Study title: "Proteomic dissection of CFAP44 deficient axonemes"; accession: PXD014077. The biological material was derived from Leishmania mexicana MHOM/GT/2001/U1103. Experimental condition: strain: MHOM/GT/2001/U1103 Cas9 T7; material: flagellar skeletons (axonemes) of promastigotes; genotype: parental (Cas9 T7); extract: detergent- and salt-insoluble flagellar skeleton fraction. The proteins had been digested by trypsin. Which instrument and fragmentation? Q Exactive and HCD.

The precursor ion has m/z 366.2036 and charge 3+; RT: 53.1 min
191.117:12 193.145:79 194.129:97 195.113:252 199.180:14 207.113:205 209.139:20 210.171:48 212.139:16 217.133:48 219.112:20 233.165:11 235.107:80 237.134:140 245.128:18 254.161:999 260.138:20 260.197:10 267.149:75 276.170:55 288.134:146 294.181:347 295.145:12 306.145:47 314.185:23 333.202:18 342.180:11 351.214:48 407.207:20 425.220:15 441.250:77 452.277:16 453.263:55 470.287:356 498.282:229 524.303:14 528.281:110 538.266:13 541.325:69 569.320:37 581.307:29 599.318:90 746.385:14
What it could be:
  RPPFASFFK - 99%
Elemental formula: C55H77N13O11 | Theoretical neutral mass: 1095.5866 Da | Precursor mass error: +2.2 ppm | Backbone bonds with an ion: 6 of 8 | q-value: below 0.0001 | Order not fixed by the main ion series: R1-P2, F8-K9
Assigned peaks:
191.117 12 internal FA-CO
193.145 79 n/a
194.129 97 n/a
195.113 252 internal PP
199.180 14 n/a
207.113 205 internal SF-CO
209.139 20 n/a
210.171 48 n/a
212.139 16 n/a
217.133 48 internal PF-CO
219.112 20 internal FA
233.165 11 n/a
235.107 80 internal SF
237.134 140 b2-NH3
245.128 18 internal PF
254.161 999 b2
260.138 20 n/a
260.197 10 n/a
267.149 75 internal FF-CO
276.170 55 y2-H2O
288.134 146 internal FAS-H2O
294.181 347 y2
295.145 12 internal FF
306.145 47 internal FAS
314.185 23 n/a
333.202 18 b3-H2O
342.180 11 internal PPF
351.214 48 b3
407.207 20 n/a
425.220 15 n/a
441.250 77 y3
452.277 16 n/a
453.263 55 n/a
470.287 356 a4
498.282 229 b4
524.303 14 n/a
528.281 110 y4
538.266 13 n/a
541.325 69 a5
569.320 37 b5
581.307 29 y5-H2O
599.318 90 y5
746.385 14 y6